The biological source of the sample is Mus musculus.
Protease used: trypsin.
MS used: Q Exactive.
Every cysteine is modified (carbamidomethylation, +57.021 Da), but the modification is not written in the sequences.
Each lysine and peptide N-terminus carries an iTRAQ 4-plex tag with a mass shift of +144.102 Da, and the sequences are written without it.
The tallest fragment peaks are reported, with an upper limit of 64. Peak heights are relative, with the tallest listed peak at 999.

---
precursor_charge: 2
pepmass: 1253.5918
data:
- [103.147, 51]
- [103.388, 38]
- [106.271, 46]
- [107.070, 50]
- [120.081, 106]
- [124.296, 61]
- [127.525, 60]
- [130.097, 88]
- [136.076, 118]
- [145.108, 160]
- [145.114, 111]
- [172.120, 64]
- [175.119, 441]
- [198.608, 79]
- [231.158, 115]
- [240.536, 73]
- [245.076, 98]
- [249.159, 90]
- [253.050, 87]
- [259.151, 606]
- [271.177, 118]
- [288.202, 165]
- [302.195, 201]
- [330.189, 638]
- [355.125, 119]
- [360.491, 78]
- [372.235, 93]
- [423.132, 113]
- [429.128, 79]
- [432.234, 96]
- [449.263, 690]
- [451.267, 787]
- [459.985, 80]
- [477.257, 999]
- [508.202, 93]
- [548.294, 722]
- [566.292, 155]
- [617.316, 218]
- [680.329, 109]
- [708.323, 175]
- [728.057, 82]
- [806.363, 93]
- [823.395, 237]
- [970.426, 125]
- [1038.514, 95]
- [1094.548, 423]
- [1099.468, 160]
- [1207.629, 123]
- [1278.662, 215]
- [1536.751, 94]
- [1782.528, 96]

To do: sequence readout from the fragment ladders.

At charge 2+, a precursor m/z of 1253.5918 gives a neutral mass of 2505.169 Da.

y ladder, starting at 19.018 for water plus a proton, read from the C-terminus:
y1 175.119: +156.101 = R
y2 288.202: +113.083 = L/I
y3 451.267: +163.065 = Y
y4 566.292: +115.025 = D
y6 823.395: +257.103 = maybe A + W, or C(+57.02) + P, or E + Q; order not shown
y? 1094.548: +271.153 = residues left unassigned
y? 1207.629: +113.081 = L/I
y? 1278.662: +71.033 = A
y? 1536.751: +258.089 = a mass that would fit E + E
Delta (MH+ - last y): 969.43 = residues left unassigned

The b series goes from the N-terminus, and its starting value is a proton (1.007):
b1 259.151: +258.144 = N with the terminal +144.10
b2 330.189: +71.038 = A
b3 477.257: +147.068 = F
b4 548.294: +71.037 = A
b5 708.323: +160.029 = C(+57.02)
b7 970.426: +262.103 = maybe D + F; order not shown
b8 1099.468: +129.042 = E

Between the cleavages of b 1099.468 and y 1278.662, by the precursor mass: 129.05 = E

These singly charged ions give only part of the sequence: NAFAC[262.103]EEAL[271.153][257.103]DYLR. Each L may be isoleucine.

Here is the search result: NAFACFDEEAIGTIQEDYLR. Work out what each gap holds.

262.103: FD, 262.095 by calculation
271.153: GTI, 271.153 by calculation
257.103: QE, 257.101 by calculation
The peptide's calculated mass is 2505.160 Da.

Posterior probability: 0.99
Fragment matches: immonium F at 120.081; immonium Y at 136.076; cleaved tag at 145.108; y1 at 175.119; a1 at 231.158; int(DE) at 245.076; b1 at 259.151; y2-NH3 at 271.177; y2 at 288.202; a2 at 302.195; b2 at 330.189; int(CFD) at 423.132; a3 at 449.263; y3 at 451.267; b3 at 477.257; b4 at 548.294; y4 at 566.292; a5 at 680.329; b5 at 708.323; y6-NH3 at 806.363; y6 at 823.395; b7 at 970.426; y9 at 1094.548; b8 at 1099.468; y10 at 1207.629; y11 at 1278.662; y13 at 1536.751